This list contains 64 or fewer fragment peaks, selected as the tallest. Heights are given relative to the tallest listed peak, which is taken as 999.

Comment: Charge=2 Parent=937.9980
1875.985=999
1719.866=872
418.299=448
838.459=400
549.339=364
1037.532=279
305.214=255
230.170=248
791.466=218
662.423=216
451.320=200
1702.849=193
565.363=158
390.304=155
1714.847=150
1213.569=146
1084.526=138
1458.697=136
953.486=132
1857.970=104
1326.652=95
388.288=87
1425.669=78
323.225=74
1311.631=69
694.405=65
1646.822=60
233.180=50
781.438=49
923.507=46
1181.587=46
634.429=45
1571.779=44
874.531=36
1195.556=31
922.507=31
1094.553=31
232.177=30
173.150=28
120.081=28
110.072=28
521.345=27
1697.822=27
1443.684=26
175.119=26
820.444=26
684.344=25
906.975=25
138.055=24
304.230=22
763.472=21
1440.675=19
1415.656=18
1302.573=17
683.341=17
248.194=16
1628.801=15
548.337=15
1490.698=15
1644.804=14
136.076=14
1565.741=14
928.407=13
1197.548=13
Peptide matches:
* (tmtpro)-LMIEMDGSENK(tmtpro) [almost certain, 99%]
Calculated mass: 1873.9775 Da; Matched intensity: 49%; From protein: phosphopyruvate hydratase (LOC103066218, A0A9F5MZE3); Neutral mass: 1873.981 Da
Identified fragments: 305.214 is tag ion | 390.304 is a1 | 418.299 is b1 | 451.320 is y1 | 521.345 is a2 | 548.337 is y2-NH3 | 549.339 is b2 | 565.363 is y2 | 634.429 is a3 | 662.423 is b3 | 694.405 is y3 | 763.472 is a4 | 781.438 is y4 | 791.466 is b4 | 820.444 is y5-H2O | 838.459 is y5 | 922.507 is b5 | 953.486 is y6 | 1037.532 is b6 | 1084.526 is y7 | 1094.553 is b7 | 1181.587 is b8 | 1195.556 is y8-H2O | 1213.569 is y8 | 1326.652 is y9 | 1440.675 is y10-NH3

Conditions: The sample originates from Python bivittatus. Recorded for this sample: material: heart ventricle tissue; mixed: pooled feeding timepoints (TMT multiplex). Proteins were proteolysed with trypsin. Note that the instrument was Q Exactive HF-X. The peak lists were processed by MaxQuant, which moves fragments of known charge to their 1+ m/z.